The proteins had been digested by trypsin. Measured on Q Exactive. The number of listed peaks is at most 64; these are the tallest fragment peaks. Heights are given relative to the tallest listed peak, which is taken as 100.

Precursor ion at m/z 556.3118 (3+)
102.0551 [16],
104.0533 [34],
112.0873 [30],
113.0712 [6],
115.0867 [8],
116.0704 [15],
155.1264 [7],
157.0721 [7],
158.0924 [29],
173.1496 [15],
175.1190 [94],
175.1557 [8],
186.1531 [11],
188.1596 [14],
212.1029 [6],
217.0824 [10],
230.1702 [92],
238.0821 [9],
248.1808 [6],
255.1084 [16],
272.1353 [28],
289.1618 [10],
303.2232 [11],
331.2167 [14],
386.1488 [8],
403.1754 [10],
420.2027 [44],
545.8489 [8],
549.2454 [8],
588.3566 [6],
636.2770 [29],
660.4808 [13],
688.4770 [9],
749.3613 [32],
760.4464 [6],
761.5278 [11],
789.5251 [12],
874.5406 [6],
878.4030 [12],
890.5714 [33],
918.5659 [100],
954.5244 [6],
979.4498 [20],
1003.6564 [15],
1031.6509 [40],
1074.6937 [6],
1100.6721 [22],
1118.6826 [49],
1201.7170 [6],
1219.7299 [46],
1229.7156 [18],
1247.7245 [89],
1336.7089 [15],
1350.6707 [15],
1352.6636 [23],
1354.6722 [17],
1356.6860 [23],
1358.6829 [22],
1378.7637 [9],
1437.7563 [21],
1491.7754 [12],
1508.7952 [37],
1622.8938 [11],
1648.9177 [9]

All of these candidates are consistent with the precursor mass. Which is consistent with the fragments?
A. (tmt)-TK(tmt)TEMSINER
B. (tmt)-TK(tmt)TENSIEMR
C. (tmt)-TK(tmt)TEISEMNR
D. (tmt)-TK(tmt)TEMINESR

Answer: C

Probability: 99%
Peak assignments: y1 175.1190; y2 289.1618; y3 420.2027; y4 549.2454; y5 636.2770; y6 749.3613; y7 878.4030; y8 979.4498; y9 1336.7089; b1 331.2167; b2 688.4770; b3 789.5251; b4 918.5659; b5 1031.6509; b6 1118.6826; b7 1247.7245; b8 1378.7637; y1-17 158.0924; y2-17 272.1353; y3-17 403.1754; b6-18 1100.6721; b7-18 1229.7156; a1 303.2232; a2 660.4808; a3 761.5278; a4 890.5714; a5 1003.6564; a7 1219.7299; SE internal 217.0824; K(tmt)TE internal 588.3566; immonium E 102.0551; immonium M 104.0533; immonium R-17 112.0873; whole tag 230.1702